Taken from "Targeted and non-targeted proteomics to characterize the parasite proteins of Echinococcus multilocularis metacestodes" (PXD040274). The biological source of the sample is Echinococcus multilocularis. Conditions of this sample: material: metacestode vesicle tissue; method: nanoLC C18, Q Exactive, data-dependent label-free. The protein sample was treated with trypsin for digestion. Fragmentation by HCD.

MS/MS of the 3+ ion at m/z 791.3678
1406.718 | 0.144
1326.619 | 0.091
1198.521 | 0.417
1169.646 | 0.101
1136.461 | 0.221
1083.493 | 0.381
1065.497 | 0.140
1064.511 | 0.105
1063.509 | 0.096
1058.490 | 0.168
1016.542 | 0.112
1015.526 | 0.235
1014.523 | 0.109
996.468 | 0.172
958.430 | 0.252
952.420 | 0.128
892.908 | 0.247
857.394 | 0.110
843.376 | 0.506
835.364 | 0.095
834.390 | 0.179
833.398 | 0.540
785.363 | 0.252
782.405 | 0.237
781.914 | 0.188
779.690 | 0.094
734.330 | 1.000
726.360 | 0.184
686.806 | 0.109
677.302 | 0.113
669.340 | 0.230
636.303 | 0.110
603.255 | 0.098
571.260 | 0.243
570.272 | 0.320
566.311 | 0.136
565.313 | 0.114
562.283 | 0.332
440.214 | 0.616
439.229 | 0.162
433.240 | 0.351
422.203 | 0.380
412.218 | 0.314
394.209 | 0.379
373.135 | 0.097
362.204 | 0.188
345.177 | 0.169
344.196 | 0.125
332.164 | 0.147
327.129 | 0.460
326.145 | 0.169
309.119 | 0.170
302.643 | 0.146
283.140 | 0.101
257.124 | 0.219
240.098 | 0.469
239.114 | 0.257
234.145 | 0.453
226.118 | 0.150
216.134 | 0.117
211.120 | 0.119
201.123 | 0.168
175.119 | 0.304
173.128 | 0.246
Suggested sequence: QQSIMVGMGNKDSYVGDEAQSK
Match confidence: 99%
Also possible: none in contention
Modified residues: none
Chemical formula: C97H158N28O37S2
Monoisotopic mass: 2371.0784 Da
Precursor error: +1.3 ppm
Explained intensity: 67%
Bond coverage: 14 of 21
Observed mass: 2371.082 Da
Annotated peaks:
1406.718 | 0.144 (unassigned)
1326.619 | 0.091 (y12+)
1198.521 | 0.417 (y11+)
1169.646 | 0.101 (unassigned)
1136.461 | 0.221 (unassigned)
1083.493 | 0.381 (y10+)
1065.497 | 0.140 (unassigned)
1064.511 | 0.105 (unassigned)
1063.509 | 0.096 (unassigned)
1058.490 | 0.168 (y20++)
1016.542 | 0.112 (unassigned)
1015.526 | 0.235 (unassigned)
1014.523 | 0.109 (unassigned)
996.468 | 0.172 (y9+)
958.430 | 0.252 (y18++)
952.420 | 0.128 (unassigned)
892.908 | 0.247 (y17++)
857.394 | 0.110 (b8-H2O+)
843.376 | 0.506 (y16++)
835.364 | 0.095 (unassigned)
834.390 | 0.179 (unassigned)
833.398 | 0.540 (y8+)
785.363 | 0.252 (p-H2O+++)
782.405 | 0.237 (unassigned)
781.914 | 0.188 (unassigned)
779.690 | 0.094 (unassigned)
734.330 | 1.000 (y7+)
726.360 | 0.184 (b7-H2O+)
686.806 | 0.109 (unassigned)
677.302 | 0.113 (unassigned)
669.340 | 0.230 (b6-H2O+)
636.303 | 0.110 (b12-H2O++)
603.255 | 0.098 (unassigned)
571.260 | 0.243 (b5-NH3+)
570.272 | 0.320 (b5-H2O+)
566.311 | 0.136 (unassigned)
565.313 | 0.114 (unassigned)
562.283 | 0.332 (y5+)
440.214 | 0.616 (b4-NH3+)
439.229 | 0.162 (b4-H2O+)
433.240 | 0.351 (y4+)
422.203 | 0.380 (unassigned)
412.218 | 0.314 (unassigned)
394.209 | 0.379 (unassigned)
373.135 | 0.097 (internal GDEA)
362.204 | 0.188 (y3+)
345.177 | 0.169 (y3-NH3+)
344.196 | 0.125 (y3-H2O+)
332.164 | 0.147 (internal SIM)
327.129 | 0.460 (b3-NH3+)
326.145 | 0.169 (b3-H2O+)
309.119 | 0.170 (unassigned)
302.643 | 0.146 (unassigned)
283.140 | 0.101 (unassigned)
257.124 | 0.219 (b2+)
240.098 | 0.469 (b2-NH3+)
239.114 | 0.257 (b2-H2O+)
234.145 | 0.453 (y2+)
226.118 | 0.150 (unassigned)
216.134 | 0.117 (y2-H2O+)
211.120 | 0.119 (unassigned)
201.123 | 0.168 (internal SI)
175.119 | 0.304 (unassigned)
173.128 | 0.246 (internal SI-CO)